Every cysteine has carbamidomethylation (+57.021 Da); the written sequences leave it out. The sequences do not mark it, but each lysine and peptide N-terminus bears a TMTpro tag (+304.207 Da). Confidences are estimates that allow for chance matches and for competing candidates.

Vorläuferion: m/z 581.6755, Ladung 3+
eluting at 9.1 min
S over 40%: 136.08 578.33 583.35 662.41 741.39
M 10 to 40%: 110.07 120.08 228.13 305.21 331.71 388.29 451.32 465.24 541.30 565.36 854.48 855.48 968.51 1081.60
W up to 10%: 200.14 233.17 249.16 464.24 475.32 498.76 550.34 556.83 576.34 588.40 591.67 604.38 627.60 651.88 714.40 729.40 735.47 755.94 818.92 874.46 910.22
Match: CIYLNIPNK
Est. probability: 99%
Molecular formula: C67[13C]14H133N15[15N]4O20S; Theoretical neutral mass: 1742.0046 Da; Precursor error: +0.0 ppm; Matched intensity: 73%; Source protein: N(G),N(G)-dimethylarginine dimethylaminohydrolase 1 (DDAH1, O94760); Location: 222-230; Species: Homo sapiens; Measured neutral mass: 1742.005 Da; Peptide ends: one end was not made by the enzyme
Peaks accounted for: 451.32 -> y1 | 565.36 -> y2 | 662.41 -> y3 | 331.71 -> y3++ | 583.35 -> y7++ | 465.24 -> b1 | 578.33 -> b2 | 741.39 -> b3 | 854.48 -> b4 | 968.51 -> b5 | 1081.60 -> b6 | 550.34 -> a2 | 200.14 -> LN-CO internal | 228.13 -> LN internal | 136.08 -> imm. Y | 305.21 -> intact tag

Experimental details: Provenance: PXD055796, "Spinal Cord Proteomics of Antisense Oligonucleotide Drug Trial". This one is from Homo sapiens. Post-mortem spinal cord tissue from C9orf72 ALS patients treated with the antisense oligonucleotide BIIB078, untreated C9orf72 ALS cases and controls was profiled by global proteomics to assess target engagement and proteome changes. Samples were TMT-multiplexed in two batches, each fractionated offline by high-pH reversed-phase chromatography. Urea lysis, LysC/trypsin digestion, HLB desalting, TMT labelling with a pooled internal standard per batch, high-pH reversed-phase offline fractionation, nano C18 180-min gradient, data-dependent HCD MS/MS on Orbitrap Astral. The enzyme used for digestion was trypsin. Fragment spectra were generated by HCD and measured on Orbitrap Astral.